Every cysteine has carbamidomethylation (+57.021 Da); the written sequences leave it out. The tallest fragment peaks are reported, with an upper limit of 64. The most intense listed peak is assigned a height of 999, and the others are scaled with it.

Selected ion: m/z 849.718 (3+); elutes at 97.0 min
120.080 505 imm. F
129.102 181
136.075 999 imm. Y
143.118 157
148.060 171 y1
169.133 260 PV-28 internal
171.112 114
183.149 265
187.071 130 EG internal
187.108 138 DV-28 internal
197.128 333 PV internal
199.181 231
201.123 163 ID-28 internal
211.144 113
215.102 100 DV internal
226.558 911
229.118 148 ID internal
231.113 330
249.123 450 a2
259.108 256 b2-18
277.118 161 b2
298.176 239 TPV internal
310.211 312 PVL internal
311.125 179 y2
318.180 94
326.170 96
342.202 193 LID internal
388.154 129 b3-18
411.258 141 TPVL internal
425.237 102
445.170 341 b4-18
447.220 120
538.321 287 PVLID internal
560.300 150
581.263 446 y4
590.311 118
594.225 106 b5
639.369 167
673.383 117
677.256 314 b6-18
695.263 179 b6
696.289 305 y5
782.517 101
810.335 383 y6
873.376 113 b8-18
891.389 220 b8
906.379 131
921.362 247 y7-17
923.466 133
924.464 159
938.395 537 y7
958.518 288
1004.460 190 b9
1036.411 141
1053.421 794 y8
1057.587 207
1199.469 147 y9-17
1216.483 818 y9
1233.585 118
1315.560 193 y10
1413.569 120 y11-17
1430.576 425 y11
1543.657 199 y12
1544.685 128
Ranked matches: {"EFEGMTPVLIDVYDQNDNRYE": 0.99}
Modified residues: none
Formula: C111H163N27O40S
Calculated monoisotopic mass: 2546.1271 Da
Cleavages seen: 15 of 20
Protein: Uncharacterized protein (Ferpe_1343, H9UD27)
Residues: 479-499
Neutral mass: 2546.132 Da
Cleavage: one end was not made by the enzyme
Order taken from the database: E1-F2, E3-M5, P7-V8, N18-R19

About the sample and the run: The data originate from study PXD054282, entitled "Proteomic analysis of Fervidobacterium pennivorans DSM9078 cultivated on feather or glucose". This one is from Fervidobacterium pennivorans DSM 9078. Sample conditions: strain: DSM 9078; genome: CP003260. Protease: trypsin. The instrument used was Orbitrap Exploris 480.